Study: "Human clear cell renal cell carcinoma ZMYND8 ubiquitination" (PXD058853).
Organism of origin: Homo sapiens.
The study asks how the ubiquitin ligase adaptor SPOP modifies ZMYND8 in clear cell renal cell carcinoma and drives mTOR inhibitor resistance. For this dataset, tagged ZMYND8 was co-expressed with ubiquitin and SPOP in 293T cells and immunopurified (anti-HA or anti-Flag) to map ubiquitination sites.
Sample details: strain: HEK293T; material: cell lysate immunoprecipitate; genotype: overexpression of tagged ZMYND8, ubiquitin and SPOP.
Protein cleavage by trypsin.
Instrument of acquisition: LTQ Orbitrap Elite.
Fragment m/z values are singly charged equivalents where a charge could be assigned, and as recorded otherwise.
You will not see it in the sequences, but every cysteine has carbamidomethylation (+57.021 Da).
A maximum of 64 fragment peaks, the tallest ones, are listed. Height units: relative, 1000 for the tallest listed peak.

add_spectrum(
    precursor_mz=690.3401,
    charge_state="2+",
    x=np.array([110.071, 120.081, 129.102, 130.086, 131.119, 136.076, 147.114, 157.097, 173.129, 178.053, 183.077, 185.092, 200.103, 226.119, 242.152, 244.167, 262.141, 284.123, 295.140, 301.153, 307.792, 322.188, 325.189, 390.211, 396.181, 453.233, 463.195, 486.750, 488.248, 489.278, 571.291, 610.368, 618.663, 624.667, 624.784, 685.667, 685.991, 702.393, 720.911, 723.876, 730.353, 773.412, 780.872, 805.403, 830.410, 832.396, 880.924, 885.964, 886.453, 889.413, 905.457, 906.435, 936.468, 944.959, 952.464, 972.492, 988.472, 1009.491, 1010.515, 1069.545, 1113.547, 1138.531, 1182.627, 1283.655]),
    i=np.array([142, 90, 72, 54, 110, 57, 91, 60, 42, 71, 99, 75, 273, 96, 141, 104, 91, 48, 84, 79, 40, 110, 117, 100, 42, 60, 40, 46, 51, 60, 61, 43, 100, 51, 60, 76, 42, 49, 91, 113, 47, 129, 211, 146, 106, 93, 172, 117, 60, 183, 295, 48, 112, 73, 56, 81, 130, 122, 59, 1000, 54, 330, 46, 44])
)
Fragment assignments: 390.21 y3, 489.28 y4, 805.40 y7, 952.46 y8, 1009.49 y9, 1138.53 y10, 242.15 b2, 624.78 y11-H2O++, 120.08 immonium F
Proposed sequence: LQEGFGCVVTNR
Conf.: almost certain, 99%
Chemical formula: C58H94N18O19S; Mass error: -0.5 ppm; Share of listed intensity explained: 16%; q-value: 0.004; From protein: SERPINE1 mRNA-binding protein 1 (SERBP1, Q8NC51); Species: Homo sapiens; Precursor neutral mass: 1378.666 Da